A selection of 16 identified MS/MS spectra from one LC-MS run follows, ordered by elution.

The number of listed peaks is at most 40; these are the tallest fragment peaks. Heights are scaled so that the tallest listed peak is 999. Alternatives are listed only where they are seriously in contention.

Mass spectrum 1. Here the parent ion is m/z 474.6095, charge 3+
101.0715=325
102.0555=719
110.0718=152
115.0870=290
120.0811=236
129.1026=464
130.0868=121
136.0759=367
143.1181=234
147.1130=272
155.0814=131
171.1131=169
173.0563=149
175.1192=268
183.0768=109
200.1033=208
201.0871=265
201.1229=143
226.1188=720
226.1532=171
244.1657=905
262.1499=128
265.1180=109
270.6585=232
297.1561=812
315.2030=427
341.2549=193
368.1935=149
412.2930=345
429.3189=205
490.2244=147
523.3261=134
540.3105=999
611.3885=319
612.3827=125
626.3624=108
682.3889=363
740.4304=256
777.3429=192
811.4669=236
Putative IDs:
* KLVAQAEAAPQAPK: near certain
Monoisotopic mass: 1420.8038 Da | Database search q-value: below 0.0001 | Precursor neutral mass: 1420.807 Da
Fragment assignments: 101.07: immonium Q | 102.06: immonium E | 129.10: y1-H2O+ | 130.09: y1-NH3+ | 143.12: internal VA-CO | 147.11: y1+ | 171.11: internal VA | 183.08: internal AE-H2O | 200.10: internal AQ | 201.09: internal AE | 226.12: internal PQ | 226.15: y2-H2O+ | 244.17: y2+ | 262.15: y5-NH3++ | 270.66: y5++ | 297.16: internal APQ | 315.20: y3+ | 341.25: b3+ | 368.19: internal AAPQ | 412.29: b4+ | 523.33: b5-NH3+ | 540.31: y5+ | 611.39: b6+ | 682.39: y7+ | 740.43: b7+ | 811.47: b8+

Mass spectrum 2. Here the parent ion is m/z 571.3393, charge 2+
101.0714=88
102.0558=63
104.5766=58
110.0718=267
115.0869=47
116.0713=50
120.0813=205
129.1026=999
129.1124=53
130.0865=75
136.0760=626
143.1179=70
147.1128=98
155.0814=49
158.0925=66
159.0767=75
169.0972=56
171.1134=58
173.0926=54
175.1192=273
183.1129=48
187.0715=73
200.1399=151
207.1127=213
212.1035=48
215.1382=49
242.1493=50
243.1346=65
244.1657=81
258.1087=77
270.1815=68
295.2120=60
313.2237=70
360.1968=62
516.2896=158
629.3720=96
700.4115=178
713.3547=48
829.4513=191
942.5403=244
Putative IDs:
* AKLEALGVNAR: near certain
Monoisotopic mass: 1140.6615 Da | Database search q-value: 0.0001 | Precursor neutral mass: 1140.664 Da
Fragment assignments: 102.06: immonium E | 129.11: immonium R | 158.09: y1-NH3+ | 175.12: y1+ | 183.11: b2-NH3+ | 200.14: b2+ | 242.15: internal ALG | 270.18: internal LGV | 295.21: b3-H2O+ | 313.22: b3+ | 360.20: y3+ | 516.29: y5+ | 629.37: y6+ | 700.41: y7+ | 829.45: y8+ | 942.54: y9+

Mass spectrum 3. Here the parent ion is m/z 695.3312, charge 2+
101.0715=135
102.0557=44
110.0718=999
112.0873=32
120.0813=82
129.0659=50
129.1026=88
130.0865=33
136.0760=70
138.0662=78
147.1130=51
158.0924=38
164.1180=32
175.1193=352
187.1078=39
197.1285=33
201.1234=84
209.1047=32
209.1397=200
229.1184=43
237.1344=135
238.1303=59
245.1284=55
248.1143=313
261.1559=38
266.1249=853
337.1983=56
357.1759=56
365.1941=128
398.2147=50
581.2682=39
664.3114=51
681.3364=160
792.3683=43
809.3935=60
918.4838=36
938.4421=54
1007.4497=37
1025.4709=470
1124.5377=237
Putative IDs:
* GAHVSEQPFFDR: near certain
Monoisotopic mass: 1388.6473 Da | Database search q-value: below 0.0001 | Precursor neutral mass: 1388.648 Da
Fragment assignments: 101.07: a2+ | 102.06: immonium E | 110.07: immonium H | 112.09: immonium R-NH3 | 120.08: immonium F | 129.07: b2+ | 158.09: y1-NH3+ | 175.12: y1+ | 187.11: internal VS | 209.10: internal AH | 209.14: internal HV-CO | 237.13: internal HV | 238.13: a3+ | 245.13: internal PF | 248.11: b3-H2O+ | 266.12: b3+ | 337.20: a4+ | 365.19: b4+ | 581.27: b6+ | 664.31: y5-NH3+ | 681.34: y5+ | 792.37: y6-NH3+ | 809.39: y6+ | 938.44: y7+ | 1007.45: y8-H2O+ | 1025.47: y8+ | 1124.54: y9+

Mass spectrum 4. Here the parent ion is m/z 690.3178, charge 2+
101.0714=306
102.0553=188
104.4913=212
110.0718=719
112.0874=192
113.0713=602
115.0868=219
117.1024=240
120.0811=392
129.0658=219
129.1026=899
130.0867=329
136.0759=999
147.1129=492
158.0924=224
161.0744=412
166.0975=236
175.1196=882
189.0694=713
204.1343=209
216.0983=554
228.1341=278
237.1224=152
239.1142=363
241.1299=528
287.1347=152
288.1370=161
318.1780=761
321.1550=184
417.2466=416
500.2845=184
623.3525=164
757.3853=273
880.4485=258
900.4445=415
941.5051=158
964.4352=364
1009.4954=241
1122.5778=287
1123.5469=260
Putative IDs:
* GMVQGM[+15.9949]DDIVGGGK: near certain
Monoisotopic mass: 1378.6221 Da | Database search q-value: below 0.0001 | Precursor neutral mass: 1378.621 Da
Fragment assignments: 101.07: immonium Q | 129.10: y1-H2O+ | 130.09: y1-NH3+ | 147.11: y1+ | 161.07: a2+ | 189.07: b2+ | 204.13: y2+ | 288.14: b3+ | 318.18: y4+ | 417.25: y5+ | 900.44: y10-CH4SO+ | 964.44: y10+

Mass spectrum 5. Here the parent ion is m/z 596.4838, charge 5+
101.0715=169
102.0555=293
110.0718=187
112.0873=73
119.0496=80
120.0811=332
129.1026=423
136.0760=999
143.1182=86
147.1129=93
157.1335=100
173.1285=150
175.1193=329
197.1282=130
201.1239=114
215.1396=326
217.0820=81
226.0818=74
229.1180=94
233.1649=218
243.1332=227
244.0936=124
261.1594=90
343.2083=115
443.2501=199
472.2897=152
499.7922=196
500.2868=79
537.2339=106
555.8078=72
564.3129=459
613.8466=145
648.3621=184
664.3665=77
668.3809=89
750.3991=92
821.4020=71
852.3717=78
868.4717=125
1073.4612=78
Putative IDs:
* YKAHDESNQYNEGDTVEIAEGRPISR: very likely
Monoisotopic mass: 2977.3802 Da | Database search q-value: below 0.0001 | Precursor neutral mass: 2977.383 Da
Fragment assignments: 101.07: immonium Q | 102.06: immonium E | 110.07: immonium H | 112.09: immonium R-NH3 | 136.08: immonium Y | 173.13: internal TV-CO | 175.12: y1+ | 201.12: internal TV | 215.14: internal EI-CO | 217.08: internal ES | 226.08: internal NE-H2O | 229.12: internal VE | 243.13: internal EI | 244.09: internal NE | 343.21: y6++ | 443.25: y8++ | 472.29: y4+ | 499.79: y9++ | 537.23: b9++ | 555.81: y10-NH3++ | 564.31: y10++ | 613.85: y11++ | 664.37: y12++ | 668.38: y6-NH3+ | 750.40: y14++ | 868.47: y8-NH3+ | 1073.46: b9+

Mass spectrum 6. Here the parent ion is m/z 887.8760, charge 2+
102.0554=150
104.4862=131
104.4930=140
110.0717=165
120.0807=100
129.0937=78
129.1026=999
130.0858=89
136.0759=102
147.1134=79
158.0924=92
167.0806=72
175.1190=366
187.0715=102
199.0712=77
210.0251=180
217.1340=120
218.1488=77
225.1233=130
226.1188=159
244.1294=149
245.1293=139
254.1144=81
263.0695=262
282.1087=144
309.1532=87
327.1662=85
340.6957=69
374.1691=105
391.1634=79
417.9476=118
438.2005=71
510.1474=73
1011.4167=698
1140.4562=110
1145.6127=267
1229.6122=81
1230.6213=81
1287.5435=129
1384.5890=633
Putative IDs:
* M[+15.9949]DKPFEPEC[+57.0215]SFSER: very likely
Monoisotopic mass: 1773.7338 Da | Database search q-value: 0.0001 | Precursor neutral mass: 1773.737 Da
Fragment assignments: 102.06: immonium E | 120.08: immonium F | 158.09: y1-NH3+ | 175.12: y1+ | 199.07: b2-CH4SO+ | 263.07: b2+ | 327.17: b3-CH4SO+ | 374.17: y3-NH3+ | 391.16: b3+ | 1011.42: y8+ | 1140.46: y9+ | 1287.54: y10+ | 1384.59: y11+

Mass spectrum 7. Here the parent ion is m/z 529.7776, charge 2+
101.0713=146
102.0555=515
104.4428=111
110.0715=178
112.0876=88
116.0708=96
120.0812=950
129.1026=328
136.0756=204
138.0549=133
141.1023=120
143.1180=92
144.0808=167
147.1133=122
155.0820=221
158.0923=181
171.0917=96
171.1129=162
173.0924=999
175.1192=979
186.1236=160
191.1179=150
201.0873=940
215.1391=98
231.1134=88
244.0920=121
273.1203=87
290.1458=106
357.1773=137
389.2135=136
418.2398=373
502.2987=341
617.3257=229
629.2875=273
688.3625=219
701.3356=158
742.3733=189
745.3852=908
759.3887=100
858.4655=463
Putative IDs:
* AELGADLVDR: near certain
Monoisotopic mass: 1057.5404 Da | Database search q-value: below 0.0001 | Precursor neutral mass: 1057.541 Da
Fragment assignments: 102.06: immonium E | 112.09: immonium R-NH3 | 143.12: internal LG-CO | 158.09: y1-NH3+ | 171.11: internal LG | 173.09: a2+ | 175.12: y1+ | 201.09: b2+ | 244.09: internal GAD | 273.12: y2-NH3+ | 290.15: y2+ | 357.18: internal LGAD | 389.21: y3+ | 502.30: y4+ | 617.33: y5+ | 688.36: y6+ | 745.39: y7+ | 858.47: y8+

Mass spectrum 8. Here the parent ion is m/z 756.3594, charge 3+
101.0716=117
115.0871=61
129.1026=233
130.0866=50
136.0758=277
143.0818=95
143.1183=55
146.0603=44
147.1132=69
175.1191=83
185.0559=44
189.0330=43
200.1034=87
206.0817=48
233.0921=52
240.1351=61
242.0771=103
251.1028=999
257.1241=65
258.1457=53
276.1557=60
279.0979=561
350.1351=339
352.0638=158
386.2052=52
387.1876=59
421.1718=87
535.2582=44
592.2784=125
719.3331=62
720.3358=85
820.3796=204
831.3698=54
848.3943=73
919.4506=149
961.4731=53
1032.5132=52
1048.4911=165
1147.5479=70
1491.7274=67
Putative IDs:
* DYAAAQGVSEKDALQQGMQEK: near certain
Monoisotopic mass: 2266.0536 Da | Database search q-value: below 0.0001 | Precursor neutral mass: 2266.056 Da
Fragment assignments: 101.07: immonium Q | 115.09: internal AA-CO | 129.10: y1-H2O+ | 130.09: y1-NH3+ | 136.08: immonium Y | 143.08: internal AA | 147.11: y1+ | 200.10: internal AQ | 251.10: a2+ | 257.12: internal QQ | 258.15: y2-H2O+ | 276.16: y2+ | 279.10: b2+ | 350.14: b3+ | 386.21: y3-H2O+ | 387.19: y3-NH3+ | 421.17: b4+ | 535.26: y4+ | 592.28: y5+ | 720.34: y6+ | 831.37: y7-NH3+ | 848.39: y7+ | 961.47: y8+ | 1032.51: y9+ | 1147.55: y10+

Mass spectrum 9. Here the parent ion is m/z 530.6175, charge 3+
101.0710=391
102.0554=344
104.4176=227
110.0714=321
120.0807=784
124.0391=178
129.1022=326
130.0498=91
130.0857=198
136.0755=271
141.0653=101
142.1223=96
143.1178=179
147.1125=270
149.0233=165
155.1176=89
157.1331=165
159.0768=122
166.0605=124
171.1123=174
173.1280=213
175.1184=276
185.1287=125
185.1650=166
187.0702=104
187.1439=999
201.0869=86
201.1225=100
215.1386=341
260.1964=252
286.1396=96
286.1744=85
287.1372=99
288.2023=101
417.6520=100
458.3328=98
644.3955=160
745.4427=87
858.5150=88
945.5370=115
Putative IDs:
* TLASQAEGSTADVVLK: very likely
Monoisotopic mass: 1588.8308 Da | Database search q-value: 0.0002 | Precursor neutral mass: 1588.831 Da
Fragment assignments: 101.07: immonium Q | 102.06: immonium E | 129.10: y1-H2O+ | 130.09: y1-NH3+ | 147.11: y1+ | 187.14: a2+ | 215.14: b2+ | 260.20: y2+ | 286.14: internal ADV | 286.17: b3+ | 458.33: y4+ | 644.40: y6+ | 745.44: y7+

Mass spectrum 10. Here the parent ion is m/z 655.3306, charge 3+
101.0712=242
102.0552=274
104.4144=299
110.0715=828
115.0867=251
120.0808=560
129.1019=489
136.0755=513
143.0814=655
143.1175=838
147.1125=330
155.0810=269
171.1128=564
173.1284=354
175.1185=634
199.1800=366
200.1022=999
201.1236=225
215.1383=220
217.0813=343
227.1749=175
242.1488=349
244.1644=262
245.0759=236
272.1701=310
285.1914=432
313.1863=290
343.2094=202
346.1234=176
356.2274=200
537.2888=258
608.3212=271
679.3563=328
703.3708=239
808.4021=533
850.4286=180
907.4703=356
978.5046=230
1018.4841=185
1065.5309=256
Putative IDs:
* AAGLAVTDEASAVEAAGHAPR: near certain
Monoisotopic mass: 1962.9759 Da | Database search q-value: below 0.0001 | Precursor neutral mass: 1962.970 Da
Fragment assignments: 102.06: immonium E | 110.07: immonium H | 115.09: a2+ | 143.08: b2+ | 143.12: internal GL-CO | 171.11: internal GL | 173.13: internal VT-CO | 175.12: y1+ | 200.10: b3+ | 201.12: internal VT | 217.08: internal TD | 242.15: internal AGL | 245.08: internal DE | 272.17: y2+ | 285.19: a4+ | 313.19: b4+ | 343.21: y3+ | 346.12: internal TDE | 537.29: y5+ | 608.32: y6+ | 679.36: y7+ | 808.40: y8+ | 907.47: y9+ | 978.50: y10+ | 1065.53: y11+

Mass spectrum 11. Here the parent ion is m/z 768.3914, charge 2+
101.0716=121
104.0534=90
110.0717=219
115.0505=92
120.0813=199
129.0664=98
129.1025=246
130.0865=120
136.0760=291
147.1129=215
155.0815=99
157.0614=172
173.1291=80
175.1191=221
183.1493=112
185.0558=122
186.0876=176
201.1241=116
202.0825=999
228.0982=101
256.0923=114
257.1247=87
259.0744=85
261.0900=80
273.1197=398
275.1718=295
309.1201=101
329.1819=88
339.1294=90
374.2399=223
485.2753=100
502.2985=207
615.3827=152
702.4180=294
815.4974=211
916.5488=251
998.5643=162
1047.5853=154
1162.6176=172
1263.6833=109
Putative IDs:
* SNATDMTLSIQVGAK: near certain
Monoisotopic mass: 1534.7661 Da | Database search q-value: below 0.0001 | Precursor neutral mass: 1534.768 Da
Fragment assignments: 101.07: immonium Q | 104.05: immonium M | 129.07: internal GA | 129.10: y1-H2O+ | 130.09: y1-NH3+ | 147.11: y1+ | 185.06: b2-NH3+ | 186.09: internal NA | 201.12: y2-NH3+ | 202.08: b2+ | 256.09: b3-NH3+ | 273.12: b3+ | 275.17: y3+ | 329.18: internal SIQ | 374.24: y4+ | 485.28: y5-NH3+ | 502.30: y5+ | 615.38: y6+ | 702.42: y7+ | 815.50: y8+ | 916.55: y9+ | 1047.59: y10+ | 1162.62: y11+

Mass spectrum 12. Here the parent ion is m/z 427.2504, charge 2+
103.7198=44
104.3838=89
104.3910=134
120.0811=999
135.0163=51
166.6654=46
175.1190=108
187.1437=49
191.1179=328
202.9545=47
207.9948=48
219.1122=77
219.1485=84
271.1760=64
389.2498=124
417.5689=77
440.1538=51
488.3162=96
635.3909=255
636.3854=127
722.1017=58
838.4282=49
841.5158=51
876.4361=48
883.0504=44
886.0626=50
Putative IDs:
* AFFVTIR: near certain
Monoisotopic mass: 852.4858 Da | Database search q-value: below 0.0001 | Precursor neutral mass: 852.486 Da
Fragment assignments: 120.08: immonium F | 175.12: y1+ | 191.12: a2+ | 219.11: b2+ | 271.18: y2-NH3+ | 389.25: y3+ | 488.32: y4+ | 635.39: y5+

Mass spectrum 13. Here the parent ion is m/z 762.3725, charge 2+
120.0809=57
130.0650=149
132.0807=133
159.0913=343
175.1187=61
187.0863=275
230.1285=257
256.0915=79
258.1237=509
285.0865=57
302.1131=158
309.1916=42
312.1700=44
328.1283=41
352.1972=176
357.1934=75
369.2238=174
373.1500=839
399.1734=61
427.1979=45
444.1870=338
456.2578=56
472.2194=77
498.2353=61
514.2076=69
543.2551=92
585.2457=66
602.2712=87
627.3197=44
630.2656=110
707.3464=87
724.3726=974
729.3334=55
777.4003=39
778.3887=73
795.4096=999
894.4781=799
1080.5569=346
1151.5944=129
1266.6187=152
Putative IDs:
* AWDAWVAPGNSPPR: near certain
Monoisotopic mass: 1522.7317 Da | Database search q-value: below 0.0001 | Precursor neutral mass: 1522.730 Da
Fragment assignments: 159.09: immonium W | 175.12: y1+ | 230.13: a2+ | 258.12: b2+ | 302.11: internal WD | 352.20: y3-NH3+ | 357.19: internal AWV | 369.22: y3+ | 373.15: b3+ | 444.19: b4+ | 456.26: y4+ | 472.22: internal DAWV | 602.27: a5+ | 627.32: y6+ | 630.27: b5+ | 707.35: y7-NH3+ | 724.37: y7+ | 729.33: b6+ | 777.40: y8-H2O+ | 778.39: y8-NH3+ | 795.41: y8+ | 894.48: y9+ | 1080.56: y10+ | 1151.59: y11+ | 1266.62: y12+

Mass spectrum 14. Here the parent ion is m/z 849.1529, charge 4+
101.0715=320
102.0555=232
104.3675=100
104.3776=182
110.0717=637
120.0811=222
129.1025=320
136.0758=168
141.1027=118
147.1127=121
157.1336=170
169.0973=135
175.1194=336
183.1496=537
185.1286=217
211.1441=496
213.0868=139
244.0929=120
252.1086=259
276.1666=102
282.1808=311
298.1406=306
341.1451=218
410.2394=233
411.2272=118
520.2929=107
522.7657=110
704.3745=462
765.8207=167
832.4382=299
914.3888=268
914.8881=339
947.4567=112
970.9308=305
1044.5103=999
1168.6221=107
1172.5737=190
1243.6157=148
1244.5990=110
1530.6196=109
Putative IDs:
* HNQTFNSQYHSADPAELPIAQPDQPSPFTR: very likely
Monoisotopic mass: 3392.5810 Da | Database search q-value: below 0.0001 | Precursor neutral mass: 3392.582 Da
Fragment assignments: 101.07: immonium Q | 102.06: immonium E | 110.07: immonium H | 120.08: immonium F | 136.08: immonium Y | 141.10: internal PA-CO | 157.13: internal IA-CO | 169.10: internal PA | 175.12: y1+ | 183.15: internal LP-CO | 185.13: internal IA | 211.14: internal LP | 213.09: internal DP | 244.09: internal DQ | 252.11: b2+ | 276.17: y2+ | 282.18: internal PIA | 298.14: internal PAE | 341.15: internal QPD | 410.24: internal PIAQ | 411.23: internal PAEL | 520.29: y4+ | 522.77: y9++ | 704.37: y6+ | 765.82: b13++ | 832.44: y7+ | 914.39: b16++ | 914.89: b16++ M+1 | 947.46: y8+ | 970.93: b17++ | 1044.51: y9+ | 1172.57: y10+ | 1243.62: y11+ | 1530.62: b13+

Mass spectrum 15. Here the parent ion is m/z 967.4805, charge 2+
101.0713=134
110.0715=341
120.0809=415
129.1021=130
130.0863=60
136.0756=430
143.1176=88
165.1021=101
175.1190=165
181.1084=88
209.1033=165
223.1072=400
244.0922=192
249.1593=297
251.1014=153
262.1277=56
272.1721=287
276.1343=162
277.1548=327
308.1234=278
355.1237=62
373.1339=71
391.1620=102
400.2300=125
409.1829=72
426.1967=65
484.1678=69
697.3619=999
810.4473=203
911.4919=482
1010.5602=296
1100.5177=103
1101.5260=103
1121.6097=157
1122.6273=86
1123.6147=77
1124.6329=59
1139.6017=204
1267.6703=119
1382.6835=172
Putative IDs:
* IYFQDQEVTLPAEQPR: very likely
Monoisotopic mass: 1932.9581 Da | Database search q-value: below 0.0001 | Precursor neutral mass: 1932.946 Da
Fragment assignments: 101.07: immonium Q | 120.08: immonium F | 136.08: immonium Y | 175.12: y1+ | 244.09: internal QD | 249.16: a2+ | 272.17: y2+ | 276.13: internal FQ | 277.15: b2+ | 355.12: internal DQE-H2O | 373.13: internal DQE | 391.16: internal FQD | 400.23: y3+ | 426.20: internal PAEQ | 697.36: y6+ | 810.45: y7+ | 911.49: y8+ | 1010.56: y9+ | 1139.60: y10+ | 1267.67: y11+ | 1382.68: y12+

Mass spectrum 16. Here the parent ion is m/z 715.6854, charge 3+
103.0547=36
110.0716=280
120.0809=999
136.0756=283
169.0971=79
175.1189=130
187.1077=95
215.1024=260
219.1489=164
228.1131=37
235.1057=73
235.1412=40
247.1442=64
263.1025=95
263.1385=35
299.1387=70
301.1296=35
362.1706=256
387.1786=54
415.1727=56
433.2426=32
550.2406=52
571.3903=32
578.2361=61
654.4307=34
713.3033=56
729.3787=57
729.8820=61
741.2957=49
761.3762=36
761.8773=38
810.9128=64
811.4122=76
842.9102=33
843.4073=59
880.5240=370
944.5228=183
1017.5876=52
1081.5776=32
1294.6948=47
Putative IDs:
* VDFVYYGGYHPEM[+15.9949]GLLLR: very likely
Monoisotopic mass: 2144.0401 Da | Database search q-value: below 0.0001 | Precursor neutral mass: 2144.034 Da
Fragment assignments: 110.07: immonium H | 120.08: immonium F | 136.08: immonium Y | 175.12: y1+ | 187.11: a2+ | 215.10: b2+ | 219.15: internal FV-CO | 235.11: internal DF-CO | 247.14: internal FV | 263.10: internal DF | 263.14: internal VY | 301.13: internal YH | 362.17: b3+ | 415.17: internal GGYH | 571.39: y5+ | 654.43: y6-CH4SO+ | 729.38: y13-CH4SO++ | 729.88: y13-CH4SO++ M+1 | 761.38: y13++ | 761.88: y13++ M+1 | 810.91: y14-CH4SO++ | 811.41: y14-CH4SO++ M+1 | 842.91: y14++ | 843.41: y14++ M+1 | 880.52: y8-CH4SO+ | 944.52: y8+ | 1017.59: y9-CH4SO+ | 1081.58: y9+ | 1294.69: y12-CH4SO+

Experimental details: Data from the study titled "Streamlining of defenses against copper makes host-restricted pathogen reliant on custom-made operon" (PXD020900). Organism: Bordetella bronchiseptica. Proteins were proteolysed with trypsin. Instrument for these spectra: Q Exactive.